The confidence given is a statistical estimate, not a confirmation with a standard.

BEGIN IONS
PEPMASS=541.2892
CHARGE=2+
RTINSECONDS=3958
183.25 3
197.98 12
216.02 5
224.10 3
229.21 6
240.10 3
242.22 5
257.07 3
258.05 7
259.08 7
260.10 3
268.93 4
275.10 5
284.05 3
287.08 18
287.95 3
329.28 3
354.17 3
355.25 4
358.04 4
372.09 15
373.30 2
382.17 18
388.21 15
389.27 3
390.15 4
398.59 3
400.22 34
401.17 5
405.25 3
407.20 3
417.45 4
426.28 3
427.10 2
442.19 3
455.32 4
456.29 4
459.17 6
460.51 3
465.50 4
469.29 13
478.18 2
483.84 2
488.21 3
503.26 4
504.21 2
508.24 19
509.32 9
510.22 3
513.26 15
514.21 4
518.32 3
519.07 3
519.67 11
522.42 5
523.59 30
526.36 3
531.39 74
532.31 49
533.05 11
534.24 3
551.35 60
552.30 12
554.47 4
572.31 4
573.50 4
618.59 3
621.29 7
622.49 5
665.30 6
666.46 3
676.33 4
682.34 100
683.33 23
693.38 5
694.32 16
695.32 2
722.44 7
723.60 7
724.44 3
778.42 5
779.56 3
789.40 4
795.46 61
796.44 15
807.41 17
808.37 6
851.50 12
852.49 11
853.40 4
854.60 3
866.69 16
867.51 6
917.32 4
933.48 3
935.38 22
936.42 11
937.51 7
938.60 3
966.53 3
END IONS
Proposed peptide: GSAALMYLQK
Match probability: 0.99
Modified residues: none | Share of listed intensity explained: 59% | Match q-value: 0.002 | Protein: Amidohydrolase (HNR31_001580, A0A7W0C050) | Organism: Thermaerobacillus caldiproteolyticus | Precursor neutral mass: 1080.564 Da
Ion assignments: 197.98: b_3-H2O, 216.02: b_3, 275.10: y_2, 287.08: b_4, 382.17: b_5-H2O, 388.21: y_3, 389.27: y_3 iso1, 400.22: b_5, 401.17: b_5 iso1, 469.29: y_8++, 513.26: b_6-H2O, 514.21: b_6-H2O iso1, 531.39: b_6, 551.35: y_4, 552.30: y_4 iso1, 665.30: y_5-NH3, 666.46: y_5-NH3 iso1, 676.33: b_7-H2O, 682.34: y_5, 683.33: y_5 iso1, 694.32: b_7, 695.32: b_7 iso1, 778.42: y_6-NH3, 779.56: y_6-NH3 iso1, 789.40: b_8-H2O, 795.46: y_6, 796.44: y_6 iso1, 807.41: b_8, 808.37: b_8 iso1, 935.38: b_9, 936.42: b_9 iso1

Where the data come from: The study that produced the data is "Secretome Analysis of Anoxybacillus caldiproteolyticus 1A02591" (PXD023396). Source species: Thermaerobacillus caldiproteolyticus. Culture supernatant after 12 h at 55°C in casein medium; proteins precipitated with TCA/acetone, denatured in guanidine-HCl, reduced, alkylated, trypsin digested, ZipTip C18 desalted; LC-MS/MS on LTQ Orbitrap Elite. The proteins underwent trypsin digestion. Instrument and fragmentation method: LTQ Orbitrap Elite, CID. Expect fragment mass errors of up to 0.5 m/z.